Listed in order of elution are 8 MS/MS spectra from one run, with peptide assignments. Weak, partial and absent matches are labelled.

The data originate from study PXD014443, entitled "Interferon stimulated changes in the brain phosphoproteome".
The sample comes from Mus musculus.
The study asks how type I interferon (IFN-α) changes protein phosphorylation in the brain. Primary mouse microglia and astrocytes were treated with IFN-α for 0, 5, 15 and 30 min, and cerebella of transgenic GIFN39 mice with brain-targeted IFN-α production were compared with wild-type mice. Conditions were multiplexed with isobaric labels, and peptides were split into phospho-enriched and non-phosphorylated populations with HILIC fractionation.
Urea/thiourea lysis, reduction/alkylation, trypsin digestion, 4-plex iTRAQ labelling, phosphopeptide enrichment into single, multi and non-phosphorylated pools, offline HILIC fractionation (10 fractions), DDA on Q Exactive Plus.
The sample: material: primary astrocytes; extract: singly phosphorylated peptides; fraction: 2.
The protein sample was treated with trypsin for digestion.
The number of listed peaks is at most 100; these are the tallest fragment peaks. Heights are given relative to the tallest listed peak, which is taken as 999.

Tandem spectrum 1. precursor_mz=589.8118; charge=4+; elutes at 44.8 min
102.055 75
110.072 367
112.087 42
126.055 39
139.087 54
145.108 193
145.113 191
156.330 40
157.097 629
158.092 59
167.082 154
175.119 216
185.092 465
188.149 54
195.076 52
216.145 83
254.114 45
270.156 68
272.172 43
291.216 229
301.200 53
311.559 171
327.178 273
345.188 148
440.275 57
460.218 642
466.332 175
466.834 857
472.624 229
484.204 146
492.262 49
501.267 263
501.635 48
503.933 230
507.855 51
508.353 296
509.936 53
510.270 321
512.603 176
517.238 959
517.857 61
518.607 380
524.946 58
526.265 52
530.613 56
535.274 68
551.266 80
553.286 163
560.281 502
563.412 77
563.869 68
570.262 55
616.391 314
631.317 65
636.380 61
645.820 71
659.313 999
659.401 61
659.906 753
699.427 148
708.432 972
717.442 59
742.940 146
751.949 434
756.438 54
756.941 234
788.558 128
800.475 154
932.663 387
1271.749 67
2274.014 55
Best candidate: (+144.10)-AEDGAAPSPSSET(+79.97)PK(+144.10)K(+144.10)K(+144.10) (very likely, 95%)
Modifications: an iTRAQ 4-plex tag on the N-terminus, phosphorylation on T13, an iTRAQ 4-plex tag on K15, an iTRAQ 4-plex tag on K16 and an iTRAQ 4-plex tag on K17
Explained intensity: 63%
Cleavages seen: 8 of 16
Neutral mass: 2355.218 Da
Stretches of unproven order: P7-T13, P14-K15
Assigned peaks:
- 291.22: y1 +K(+144.10)
- 563.41: y2 +K(+144.10)
- 932.66: y4 +PK(+144.10)
- 466.83: y4++
- 311.56: y4+++
- 216.15: b1 +(+144.10)-A
- 345.19: b2 +E
- 460.22: b3 +D
- 517.24: b4 +G
- 659.31: b6 +AA
- 508.35: y5-H3PO4++
- 616.39: y7-H3PO4++
- 659.91: y8-H3PO4++
- 708.43: y9-H3PO4++
- 751.95: y10-H3PO4++
- 800.48: y11-H3PO4++
- 327.18: b2-H2O
- 570.26: b5-H2O
- 188.15: a1
- 631.32: a6
- 157.10: int(PS-CO)
- 167.08: int(PS-H2O)
- 185.09: int(PS)
- 102.06: E immonium
- 145.11: whole tag

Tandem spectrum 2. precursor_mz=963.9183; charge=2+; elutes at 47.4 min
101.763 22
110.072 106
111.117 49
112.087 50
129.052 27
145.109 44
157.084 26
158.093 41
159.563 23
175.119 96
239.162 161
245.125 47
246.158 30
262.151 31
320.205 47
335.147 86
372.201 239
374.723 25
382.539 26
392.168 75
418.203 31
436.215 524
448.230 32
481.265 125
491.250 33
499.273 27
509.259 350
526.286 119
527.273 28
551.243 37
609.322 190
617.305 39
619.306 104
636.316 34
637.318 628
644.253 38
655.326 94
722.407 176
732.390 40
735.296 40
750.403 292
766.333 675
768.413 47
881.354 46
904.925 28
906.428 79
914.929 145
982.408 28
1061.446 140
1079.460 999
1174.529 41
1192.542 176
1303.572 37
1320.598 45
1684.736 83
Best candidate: (+144.10)-TGS(+79.97)HQIPTDSQDSSSR (near certain, 98%)
Modifications: an iTRAQ 4-plex tag on the N-terminus and phosphorylation on S3
Explained intensity: 73%
Cleavages seen: 11 of 15
Neutral mass: 1925.822 Da
Stretches of unproven order: G2-H4, S10-Q11
Assigned peaks:
- 175.12: y1 +R
- 262.15: y2 +S
- 436.22: y4 +SS
- 551.24: y5 +D
- 766.33: y7 +SQ
- 881.35: y8 +D
- 982.41: y9 +T
- 1079.46: y10 +P
- 1192.54: y11 +I
- 1320.60: y12 +Q
- 246.16: b1 +(+144.10)-T
- 735.30: b5
- 158.09: y1-NH3
- 245.13: y2-NH3
- 418.20: y4-H2O
- 1061.45: y10-H2O
- 1174.53: y11-H2O
- 1303.57: y12-NH3
- 372.20: b3-H3PO4
- 509.26: b4-H3PO4
- 637.32: b5-H3PO4
- 750.40: b6-H3PO4
- 914.93: parent-H3PO4++
- 644.25: int(PTDSQD)
- 110.07: H immonium
- 112.09: R-NH3 immonium
- 145.11: whole tag

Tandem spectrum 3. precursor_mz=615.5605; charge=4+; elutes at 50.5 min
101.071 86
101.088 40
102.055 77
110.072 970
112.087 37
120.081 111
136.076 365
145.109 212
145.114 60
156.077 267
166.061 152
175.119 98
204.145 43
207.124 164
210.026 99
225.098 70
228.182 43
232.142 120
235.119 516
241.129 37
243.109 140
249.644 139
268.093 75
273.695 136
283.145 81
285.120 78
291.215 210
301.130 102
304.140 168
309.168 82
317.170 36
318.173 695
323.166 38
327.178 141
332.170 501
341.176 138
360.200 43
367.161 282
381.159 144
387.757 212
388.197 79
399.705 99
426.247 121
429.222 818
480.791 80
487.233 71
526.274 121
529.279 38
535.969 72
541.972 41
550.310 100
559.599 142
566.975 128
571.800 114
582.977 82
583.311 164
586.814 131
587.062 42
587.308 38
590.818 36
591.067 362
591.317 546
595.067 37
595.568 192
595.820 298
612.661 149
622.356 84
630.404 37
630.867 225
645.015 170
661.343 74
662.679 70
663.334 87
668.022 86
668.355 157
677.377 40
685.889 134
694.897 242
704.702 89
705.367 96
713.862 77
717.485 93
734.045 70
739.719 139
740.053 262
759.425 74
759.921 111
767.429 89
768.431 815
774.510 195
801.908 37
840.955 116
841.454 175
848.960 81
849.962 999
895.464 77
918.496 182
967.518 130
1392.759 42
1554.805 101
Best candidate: (+144.10)-SQS(+79.97)PHYFQSGRGEGPGK(+144.10)K(+144.10) (near certain, 99%)
Modifications: an iTRAQ 4-plex tag on the N-terminus, phosphorylation on S3, an iTRAQ 4-plex tag on K17 and an iTRAQ 4-plex tag on K18
Explained intensity: 61%
Cleavages seen: 12 of 17
Neutral mass: 2458.213 Da
Stretches of unproven order: S9-R11, G12-E13, P15-K17
Assigned peaks:
- 291.22: y1 +K(+144.10)
- 717.49: y4 +PGK(+144.10)
- 774.51: y5 +G
- 387.76: y5++
- 480.79: y7++ +GE
- 630.87: y10++ +SGR
- 694.90: y11++ +Q
- 768.43: y12++ +F
- 849.96: y13++ +Y
- 566.98: y13+++
- 918.50: y14++ +H
- 612.66: y14+++
- 645.02: y15+++ +P
- 232.14: b1 +(+144.10)-S
- 360.20: b2 +Q
- 381.16: b5++ +S(+79.97)PH
- 273.70: y2-NH3++
- 622.36: y10-NH3++
- 685.89: y11-H2O++
- 759.43: y12-H2O++
- 759.92: y12-NH3++
- 840.96: y13-H2O++
- 841.45: y13-NH3++
- 429.22: b3-H3PO4
- 526.27: b4-H3PO4
- 663.33: b5-H3PO4
- 332.17: b5-H3PO4++
- 487.23: b7-H3PO4++
- 204.15: a1
- 591.07: parent-H3PO4++++
- 207.12: int(PH-CO)
- 235.12: int(PH)
- 301.13: int(HY)
- 101.07: Q immonium
- 102.06: E immonium
- 110.07: H immonium
- 112.09: R-NH3 immonium
- 120.08: F immonium
- 136.08: Y immonium
- 145.11: whole tag
- 591.32: parent-H3PO4++++ iso1

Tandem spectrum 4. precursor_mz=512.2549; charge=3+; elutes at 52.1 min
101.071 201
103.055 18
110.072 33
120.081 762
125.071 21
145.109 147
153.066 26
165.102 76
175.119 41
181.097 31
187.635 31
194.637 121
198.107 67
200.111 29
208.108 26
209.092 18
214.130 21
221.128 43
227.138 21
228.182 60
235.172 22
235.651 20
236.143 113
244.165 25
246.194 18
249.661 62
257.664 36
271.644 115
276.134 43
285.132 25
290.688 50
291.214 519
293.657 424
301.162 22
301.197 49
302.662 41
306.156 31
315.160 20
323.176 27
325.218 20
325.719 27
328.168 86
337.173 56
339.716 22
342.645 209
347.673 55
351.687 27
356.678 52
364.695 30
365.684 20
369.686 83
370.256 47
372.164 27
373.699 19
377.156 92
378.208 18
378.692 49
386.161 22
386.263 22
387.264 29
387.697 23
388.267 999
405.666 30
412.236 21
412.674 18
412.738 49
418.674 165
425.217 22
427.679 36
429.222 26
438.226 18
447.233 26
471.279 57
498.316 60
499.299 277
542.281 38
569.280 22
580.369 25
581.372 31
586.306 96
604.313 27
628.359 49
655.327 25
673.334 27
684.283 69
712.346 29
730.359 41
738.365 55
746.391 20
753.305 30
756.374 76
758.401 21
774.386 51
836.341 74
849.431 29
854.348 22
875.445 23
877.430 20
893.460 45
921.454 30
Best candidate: (+144.10)-RTS(+79.97)DSTFQPK(+144.10) (likely, 65%) or (+144.10)-RT(+79.97)SDSTFQPK(+144.10) (long shot, 30%)
Neutral mass: 1533.743 Da
Assigned peaks, taking the likeliest candidate:
- 291.21: y1 +K(+144.10)
- 388.27: y2 +P
- 194.64: y2++
- 285.13: b3++ +(+144.10)-RTS(+79.97)
- 684.28: b4 +D
- 342.65: b4++
- 386.16: b5++ +S
- 370.26: y2-H2O
- 498.32: y3-H2O
- 499.30: y3-NH3
- 471.28: b3-H3PO4
- 236.14: b3-H3PO4++
- 586.31: b4-H3PO4
- 293.66: b4-H3PO4++
- 673.33: b5-H3PO4
- 753.31: b5-H2O
- 337.17: b5-H3PO4++
- 377.16: b5-H2O++
- 774.39: b6-H3PO4
- 854.35: b6-H2O
- 387.70: b6-H3PO4++
- 427.68: b6-H2O++
- 921.45: b7-H3PO4
- 276.13: int(FQ)
- 101.07: Q immonium
- 120.08: F immonium
- 145.11: whole tag

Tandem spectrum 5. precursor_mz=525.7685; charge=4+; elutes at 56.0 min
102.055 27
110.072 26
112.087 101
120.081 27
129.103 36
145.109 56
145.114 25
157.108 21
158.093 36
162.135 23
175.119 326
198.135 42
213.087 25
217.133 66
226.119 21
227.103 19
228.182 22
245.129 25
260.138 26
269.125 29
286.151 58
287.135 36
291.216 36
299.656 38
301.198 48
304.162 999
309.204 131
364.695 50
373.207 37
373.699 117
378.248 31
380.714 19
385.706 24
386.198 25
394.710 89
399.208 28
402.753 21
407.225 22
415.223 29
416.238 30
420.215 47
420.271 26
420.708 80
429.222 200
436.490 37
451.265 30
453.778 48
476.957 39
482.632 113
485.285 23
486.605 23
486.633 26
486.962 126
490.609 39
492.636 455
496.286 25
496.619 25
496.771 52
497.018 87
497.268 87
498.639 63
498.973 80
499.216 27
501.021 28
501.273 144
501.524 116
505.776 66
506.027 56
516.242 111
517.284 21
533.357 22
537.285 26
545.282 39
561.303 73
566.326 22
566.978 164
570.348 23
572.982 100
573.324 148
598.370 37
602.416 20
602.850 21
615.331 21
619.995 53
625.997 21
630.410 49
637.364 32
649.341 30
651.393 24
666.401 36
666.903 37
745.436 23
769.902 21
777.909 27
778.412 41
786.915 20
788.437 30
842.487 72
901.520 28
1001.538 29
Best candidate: (+144.10)-DRESRS(+79.97)PFLK(+144.10)PDER (very likely, 90%) or (+144.10)-DRES(+79.97)RSPFLK(+144.10)PDER (long shot, 5%)
Modifications: an iTRAQ 4-plex tag on the N-terminus, phosphorylation on S6 and an iTRAQ 4-plex tag on K10
Explained intensity: 47%
Cleavages seen: 10 of 13
Neutral mass: 2099.045 Da
Stretches of unproven order: S4-R5, P7-F8, P11-D12
Assigned peaks, taking the likeliest candidate:
- 175.12: y1 +R
- 304.16: y2 +E
- 516.24: y4 +PD
- 788.44: y5 +K(+144.10)
- 901.52: y6 +L
- 451.27: y6++
- 573.32: y8++ +PF
- 260.14: b1 +(+144.10)-D
- 416.24: b2 +R
- 545.28: b3 +E
- 394.71: b5++ +SR
- 157.11: y1-H2O
- 158.09: y1-NH3
- 286.15: y2-H2O
- 287.14: y2-NH3
- 499.22: y4-NH3
- 399.21: b2-NH3
- 385.71: b5-H2O++
- 386.20: b5-NH3++
- 429.22: b6-H3PO4++
- 517.28: a3
- 501.27: parent-H3PO4++++
- 485.29: int(K(+144.10)PD)
- 533.36: int(FLK(+144.10))
- 598.37: int(LK(+144.10)PD)
- 630.41: int(PFLK(+144.10))
- 842.49: int(PFLK(+144.10)PD)
- 102.06: E immonium
- 112.09: R-NH3 immonium
- 120.08: F immonium
- 145.11: whole tag
- 501.52: parent-H3PO4++++ iso1

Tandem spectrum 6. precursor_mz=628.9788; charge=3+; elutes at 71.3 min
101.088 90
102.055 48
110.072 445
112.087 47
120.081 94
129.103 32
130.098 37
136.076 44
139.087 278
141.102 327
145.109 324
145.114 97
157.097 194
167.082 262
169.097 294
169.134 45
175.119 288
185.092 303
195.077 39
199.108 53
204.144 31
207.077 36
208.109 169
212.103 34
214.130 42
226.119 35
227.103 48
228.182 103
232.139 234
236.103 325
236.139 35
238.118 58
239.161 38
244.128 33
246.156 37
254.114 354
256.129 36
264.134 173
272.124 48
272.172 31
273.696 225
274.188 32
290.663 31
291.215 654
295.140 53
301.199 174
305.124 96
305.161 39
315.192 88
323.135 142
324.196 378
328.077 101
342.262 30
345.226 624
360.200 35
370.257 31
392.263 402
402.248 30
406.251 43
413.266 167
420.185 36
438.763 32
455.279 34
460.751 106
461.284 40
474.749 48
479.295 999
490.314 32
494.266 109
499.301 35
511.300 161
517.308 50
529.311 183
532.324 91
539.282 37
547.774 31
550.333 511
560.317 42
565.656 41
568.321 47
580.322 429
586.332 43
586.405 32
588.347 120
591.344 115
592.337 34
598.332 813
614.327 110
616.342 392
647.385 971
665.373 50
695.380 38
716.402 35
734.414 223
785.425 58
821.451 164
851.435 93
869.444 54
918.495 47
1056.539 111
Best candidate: (+144.10)-SLPSSPSS(+79.97)PSSPASTK(+144.10) (very likely, 90%) or (+144.10)-SLPSSPS(+79.97)SPSSPASTK(+144.10) (long shot, 5%)
Modifications: an iTRAQ 4-plex tag on the N-terminus, phosphorylation on S8 and an iTRAQ 4-plex tag on K16
Explained intensity: 63%
Cleavages seen: 12 of 15
Neutral mass: 1883.915 Da
Stretches of unproven order: P3-S4, P6-S8
Assigned peaks, taking the likeliest candidate:
- 291.22: y1 +K(+144.10)
- 392.26: y2 +T
- 479.30: y3 +S
- 550.33: y4 +A
- 647.39: y5 +P
- 324.20: y5++
- 734.41: y6 +S
- 821.45: y7 +S
- 918.50: y8 +P
- 232.14: b1 +(+144.10)-S
- 345.23: b2 +L
- 529.31: b4 +PS
- 616.34: b5 +S
- 274.19: y1-NH3
- 461.28: y3-H2O
- 532.32: y4-H2O
- 315.19: y5-H2O++
- 716.40: y6-H2O
- 494.27: y9-H3PO4++
- 511.30: b4-H2O
- 598.33: b5-H2O
- 695.38: b6-H2O
- 869.44: b8-H3PO4
- 204.14: a1
- 588.35: a5
- 141.10: int(PA-CO)
- 157.10: int(PS-CO)
- 167.08: int(PS-H2O)
- 169.10: int(PA)
- 185.09: int(PS)
- 238.12: int(SPA-H2O)
- 254.11: int(PSS-H2O)
- 256.13: int(SPA)
- 272.12: int(PSS)
- 145.11: whole tag

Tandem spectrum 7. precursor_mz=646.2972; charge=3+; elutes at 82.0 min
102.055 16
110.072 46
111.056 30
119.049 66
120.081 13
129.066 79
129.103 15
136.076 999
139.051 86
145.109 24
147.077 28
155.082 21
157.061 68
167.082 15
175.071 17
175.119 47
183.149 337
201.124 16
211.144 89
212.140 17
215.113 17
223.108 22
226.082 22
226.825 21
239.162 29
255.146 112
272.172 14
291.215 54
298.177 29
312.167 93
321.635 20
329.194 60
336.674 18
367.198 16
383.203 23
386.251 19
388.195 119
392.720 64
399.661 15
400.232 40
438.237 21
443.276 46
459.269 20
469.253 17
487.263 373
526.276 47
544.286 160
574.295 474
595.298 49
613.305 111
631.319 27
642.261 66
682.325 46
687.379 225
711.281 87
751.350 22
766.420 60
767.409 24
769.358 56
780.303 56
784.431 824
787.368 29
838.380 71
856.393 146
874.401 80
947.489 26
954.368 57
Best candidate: (+144.10)-SSS(+79.97)VGSSSSYPISSAGPR (toss-up, 50%) or (+144.10)-SS(+79.97)SVGSSSSYPISSAGPR (long shot, 35%) or (+144.10)-S(+79.97)SSVGSSSSYPISSAGPR (long shot, 10%)
Neutral mass: 1935.870 Da
Assigned peaks, taking the likeliest candidate:
- 175.12: y1 +R
- 272.17: y2 +P
- 329.19: y3 +G
- 400.23: y4 +A
- 487.26: y5 +S
- 574.30: y6 +S
- 687.38: y7 +I
- 784.43: y8 +P
- 392.72: y8++
- 947.49: y9 +Y
- 642.26: b5
- 255.15: y2-NH3
- 312.17: y3-NH3
- 383.20: y4-NH3
- 469.25: y5-H2O
- 766.42: y8-H2O
- 767.41: y8-NH3
- 388.20: b3-H3PO4
- 544.29: b5-H3PO4
- 631.32: b6-H3PO4
- 711.28: b6-H2O
- 129.07: int(AG)
- 147.08: int(SS-CO)
- 155.08: int(GP)
- 157.06: int(SS-H2O)
- 175.07: int(SS)
- 183.15: int(PI-CO)
- 201.12: int(IS)
- 211.14: int(PI)
- 298.18: int(PIS)
- 136.08: Y immonium
- 145.11: whole tag

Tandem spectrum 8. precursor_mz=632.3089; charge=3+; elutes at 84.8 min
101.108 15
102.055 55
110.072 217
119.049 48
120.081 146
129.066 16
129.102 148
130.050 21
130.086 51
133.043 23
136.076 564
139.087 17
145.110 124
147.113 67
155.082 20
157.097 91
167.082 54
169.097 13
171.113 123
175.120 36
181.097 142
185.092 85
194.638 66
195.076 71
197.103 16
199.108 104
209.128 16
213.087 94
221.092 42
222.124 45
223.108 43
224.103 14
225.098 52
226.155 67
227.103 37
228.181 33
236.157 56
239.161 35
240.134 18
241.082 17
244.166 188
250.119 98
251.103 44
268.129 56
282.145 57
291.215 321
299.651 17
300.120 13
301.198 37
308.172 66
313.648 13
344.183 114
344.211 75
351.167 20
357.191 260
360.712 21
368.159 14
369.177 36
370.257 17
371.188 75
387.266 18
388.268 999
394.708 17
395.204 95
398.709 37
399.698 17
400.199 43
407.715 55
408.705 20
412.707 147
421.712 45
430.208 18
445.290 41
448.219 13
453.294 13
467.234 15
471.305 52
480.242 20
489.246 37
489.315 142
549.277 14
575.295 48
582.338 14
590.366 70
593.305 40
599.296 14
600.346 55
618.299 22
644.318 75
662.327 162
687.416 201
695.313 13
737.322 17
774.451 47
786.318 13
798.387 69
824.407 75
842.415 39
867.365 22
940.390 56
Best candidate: (+144.10)-YSPTS(+79.97)PTYSPTTPK(+144.10) (very likely, 95%)
Modifications: an iTRAQ 4-plex tag on the N-terminus, phosphorylation on S5 and an iTRAQ 4-plex tag on K14
Explained intensity: 53%
Cleavages seen: 9 of 13
Neutral mass: 1893.905 Da
Stretches of unproven order: P3-T4, S5-Y8
Assigned peaks:
- 291.22: y1 +K(+144.10)
- 388.27: y2 +P
- 194.64: y2++
- 489.32: y3 +T
- 590.37: y4 +T
- 687.42: y5 +P
- 344.21: y5++
- 774.45: y6 +S
- 308.17: b1 +(+144.10)-Y
- 395.20: b2 +S
- 593.31: b4 +PT
- 370.26: y2-H2O
- 471.31: y3-H2O
- 236.16: y3-H2O++
- 575.30: b4-H2O
- 662.33: b5-H3PO4
- 940.39: b7-H2O
- 157.10: int(SP-CO)
- 167.08: int(SP-H2O)
- 171.11: int(PT-CO)
- 181.10: int(PT-H2O)
- 185.09: int(SP)
- 199.11: int(PT)
- 223.11: int(YS-CO)
- 251.10: int(YS)
- 136.08: Y immonium
- 145.11: whole tag